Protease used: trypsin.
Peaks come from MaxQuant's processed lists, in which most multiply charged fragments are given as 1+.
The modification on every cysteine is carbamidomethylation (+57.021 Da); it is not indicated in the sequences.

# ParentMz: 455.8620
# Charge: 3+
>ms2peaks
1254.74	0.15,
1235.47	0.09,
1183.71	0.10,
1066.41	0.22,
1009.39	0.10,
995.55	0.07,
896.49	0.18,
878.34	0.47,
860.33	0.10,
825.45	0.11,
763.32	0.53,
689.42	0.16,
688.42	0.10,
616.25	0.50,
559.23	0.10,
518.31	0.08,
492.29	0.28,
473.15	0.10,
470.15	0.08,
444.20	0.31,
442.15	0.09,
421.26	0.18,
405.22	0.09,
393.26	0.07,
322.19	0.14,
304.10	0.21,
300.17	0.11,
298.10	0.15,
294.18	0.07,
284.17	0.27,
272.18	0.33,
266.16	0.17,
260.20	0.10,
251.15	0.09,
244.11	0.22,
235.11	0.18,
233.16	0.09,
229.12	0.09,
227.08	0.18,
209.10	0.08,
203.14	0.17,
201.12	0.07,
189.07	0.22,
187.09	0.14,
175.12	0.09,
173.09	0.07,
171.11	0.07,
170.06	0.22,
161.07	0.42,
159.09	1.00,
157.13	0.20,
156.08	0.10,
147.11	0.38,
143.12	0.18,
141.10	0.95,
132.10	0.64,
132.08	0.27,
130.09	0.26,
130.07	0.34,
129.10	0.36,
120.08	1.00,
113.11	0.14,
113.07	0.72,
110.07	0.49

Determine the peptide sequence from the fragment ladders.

From precursor m/z 455.8620 and charge 3+, the neutral mass comes to 1364.564 Da.

We read the y series from the C-terminus, starting from water plus a proton (19.018):
y1 147.11: +128.09 = K
y2 284.17: +137.06 = H
y3 444.20: +160.03 = C(+57.02)
y4 559.23: +115.03 = D
y5 616.25: +57.02 = G
y6 763.32: +147.07 = F
y7 878.34: +115.02 = D
y8 1009.39: +131.05 = M
y9 1066.41: +57.02 = G
Last y -> MH+ (whole peptide): 299.16 = perhaps L/I + W (order unknown)

From these steps alone: {299.16}GMDFGDCHK.

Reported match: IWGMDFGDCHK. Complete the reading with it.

IW weighs 299.163, for the gap of 299.16.
Peptide mass: 1364.564 Da (calculated).

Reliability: confident
Peak identities:
147.11 y1
284.17 y2
444.20 y3
559.23 y4
616.25 y5
763.32 y6
878.34 y7
1009.39 y8
1066.41 y9
300.17 b2
129.10 y1-H2O
130.09 y1-NH3
266.16 y2-H2O
860.33 y7-H2O
1235.47 y10-NH3
272.18 a2
161.07 int GM-CO
189.07 int GM
244.11 int WG
298.10 int CH
304.10 int GMD
470.15 int GDCH
110.07 imm. H
120.08 imm. F
159.09 imm. W